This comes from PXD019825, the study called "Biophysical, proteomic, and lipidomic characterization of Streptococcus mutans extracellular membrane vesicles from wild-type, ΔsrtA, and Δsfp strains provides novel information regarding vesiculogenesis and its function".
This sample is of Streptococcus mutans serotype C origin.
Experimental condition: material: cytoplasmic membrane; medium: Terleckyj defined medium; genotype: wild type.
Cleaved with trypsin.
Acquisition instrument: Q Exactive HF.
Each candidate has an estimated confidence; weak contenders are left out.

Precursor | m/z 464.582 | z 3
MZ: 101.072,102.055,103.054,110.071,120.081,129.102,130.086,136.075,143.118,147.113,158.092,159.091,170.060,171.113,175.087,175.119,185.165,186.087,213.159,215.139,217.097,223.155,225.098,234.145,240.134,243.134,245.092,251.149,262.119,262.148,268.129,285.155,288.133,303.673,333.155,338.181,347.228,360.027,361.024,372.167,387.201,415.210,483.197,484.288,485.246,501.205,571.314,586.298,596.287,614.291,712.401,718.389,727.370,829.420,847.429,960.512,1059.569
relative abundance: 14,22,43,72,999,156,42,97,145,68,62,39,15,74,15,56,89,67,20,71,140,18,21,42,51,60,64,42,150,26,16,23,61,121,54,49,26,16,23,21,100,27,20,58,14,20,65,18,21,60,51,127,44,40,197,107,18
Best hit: FNAVIEFSHLSK - near certain
Elemental formula: C65H98N16O18
Monoisotopic mass: 1390.7245 Da
Backbone bonds with an ion: 10 of 11
Protein: Clp-like ATP-dependent protease, ATP-binding subunit (clp, Q8DUH3)
Protein positions: 602-613
Protein's organism: Streptococcus mutans
Precursor neutral mass: 1390.724 Da
Stretches of unproven order: F1-N2
Annotated peaks:
120.081,imm F
847.429,y7+
129.102,y1-H2O+
262.119,b2+
143.118,internal AV-CO
718.389,y6+
960.512,y8+
185.165,internal VI-CO
171.113,internal AV
110.071,imm H
215.139,internal IE-CO
147.113,y1+
186.087,internal NA
571.314,y5+
245.092,b2-NH3+
158.092,internal NA-CO
243.134,internal IE
484.288,y4+
333.155,b3+
338.181,internal SHL
251.149,internal HL
130.086,y1-NH3+
234.145,y2+
829.420,y7-H2O+
415.210,y7-H2O++
347.228,y3+
285.155,internal NAV
102.055,imm E
372.167,internal FSH
225.098,internal SH
213.159,internal VI
501.205,internal EFSH
1059.569,y9+
223.155,internal HL-CO
485.246,internal FSHL